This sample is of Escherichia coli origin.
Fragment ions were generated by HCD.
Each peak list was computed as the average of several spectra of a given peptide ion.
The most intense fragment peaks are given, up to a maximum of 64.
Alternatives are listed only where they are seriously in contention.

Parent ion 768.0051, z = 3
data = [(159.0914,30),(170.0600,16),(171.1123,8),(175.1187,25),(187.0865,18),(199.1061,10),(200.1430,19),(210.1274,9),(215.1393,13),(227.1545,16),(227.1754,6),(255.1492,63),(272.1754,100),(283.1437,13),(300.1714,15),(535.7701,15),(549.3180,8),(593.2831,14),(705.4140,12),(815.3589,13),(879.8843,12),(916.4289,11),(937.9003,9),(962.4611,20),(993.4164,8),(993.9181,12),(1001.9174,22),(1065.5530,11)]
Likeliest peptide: WIEDESNQDDSYDRNFLR
How sure: probable
PTMs: none; Chemical formula: C98H140N28O37; Intensity explained: 54%; Bonds covered: 8 of 17; From protein: tRNA(Ile)-lysidine synthase (tilS, P52097); Residues: 174-191; Organism: Escherichia coli
Marked peaks: a2 at 272.18; W immonium at 159.09; y1 at 175.12; y16++ at 1001.92; b2 at 300.17; y8++ at 535.77; y9++ at 593.28; y13++ at 815.36; y5 at 705.41; y14++ at 879.88; y16-NH3++ isotope at 993.92; y4 at 549.32; y16-NH3++ at 993.42